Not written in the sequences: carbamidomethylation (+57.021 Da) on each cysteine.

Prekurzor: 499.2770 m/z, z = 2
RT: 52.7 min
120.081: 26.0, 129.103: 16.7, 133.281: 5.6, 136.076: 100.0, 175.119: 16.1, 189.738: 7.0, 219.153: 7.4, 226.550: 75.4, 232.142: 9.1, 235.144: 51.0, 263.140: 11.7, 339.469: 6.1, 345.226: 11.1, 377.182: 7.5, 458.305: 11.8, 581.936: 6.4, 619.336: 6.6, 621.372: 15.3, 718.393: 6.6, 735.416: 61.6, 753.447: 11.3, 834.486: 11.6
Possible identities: {"YVNYLLGR": "firm"}
Elemental formula: C47H72N12O12
Monoisotopic mass: 996.5393 Da
Precursor error: +0.2 ppm
Explained intensity: 65%
Cleavages seen: 7 of 7
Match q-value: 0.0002
Neutral mass: 996.539 Da
Residues whose order the peaks leave open: none
Marked peaks: {"immonium Y": 136.076, "y1": 175.119, "y2": 232.142, "a2": 235.144, "b2": 263.140, "y3": 345.226, "b3": 377.182, "y4": 458.305, "y5": 621.372, "y6-NH3": 718.393, "y6": 735.416, "y7": 834.486}

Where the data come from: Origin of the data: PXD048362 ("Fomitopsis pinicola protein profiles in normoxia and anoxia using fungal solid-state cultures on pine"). Organism: Fomitopsis pinicola. Proteins were subjected to digestion with trypsin. MS/MS acquired on Orbitrap Exploris 480.